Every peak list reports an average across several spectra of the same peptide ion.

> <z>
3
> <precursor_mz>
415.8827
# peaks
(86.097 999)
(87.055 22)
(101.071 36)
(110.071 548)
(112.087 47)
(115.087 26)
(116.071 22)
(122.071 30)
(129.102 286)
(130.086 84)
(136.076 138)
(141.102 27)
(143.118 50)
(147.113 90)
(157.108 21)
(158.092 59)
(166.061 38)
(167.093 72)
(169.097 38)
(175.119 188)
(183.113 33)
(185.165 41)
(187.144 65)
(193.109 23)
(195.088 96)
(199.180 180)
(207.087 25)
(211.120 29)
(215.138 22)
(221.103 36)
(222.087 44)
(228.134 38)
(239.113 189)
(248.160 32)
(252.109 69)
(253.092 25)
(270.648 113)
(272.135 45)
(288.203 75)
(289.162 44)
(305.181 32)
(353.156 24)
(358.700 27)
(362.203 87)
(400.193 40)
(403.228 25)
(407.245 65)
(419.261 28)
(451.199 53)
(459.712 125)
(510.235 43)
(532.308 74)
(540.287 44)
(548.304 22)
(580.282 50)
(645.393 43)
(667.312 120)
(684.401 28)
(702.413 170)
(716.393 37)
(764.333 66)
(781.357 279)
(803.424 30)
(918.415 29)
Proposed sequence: LLTHNSYQNR
ID confidence: 0.99
PTMs: none | Chemical formula: C53H84N18O17 | Theoretical neutral mass: 1244.6262 Da | Share of listed intensity explained: 64% | Bond coverage: 7 of 9 | Order not shown by the fragments: Y7-Q8
Peak annotations:
86.097  imm. L/I
87.055  imm. N
101.071  imm. Q
110.071  imm. H
112.087  imm. R-NH3
136.076  imm. Y
157.108  y(1)-H2O
158.092  y(1)-NH3
175.119  y(1)
187.144  internal LT-CO
199.180  a(2)
211.120  internal TH-CO
215.138  internal LT
221.103  internal TH-H2O
239.113  internal TH
252.109  internal HN
272.135  y(2)-NH3
289.162  y(2)
353.156  internal THN
400.193  y(3)-NH3
451.199  y(7)-NH3^2+
459.712  y(7)^2+
510.235  y(8)^2+
580.282  y(4)
667.312  y(5)
764.333  y(6)-NH3
781.357  y(6)
918.415  y(7)

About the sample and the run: Taxonomy: Escherichia coli. The data were collected using HCD fragmentation.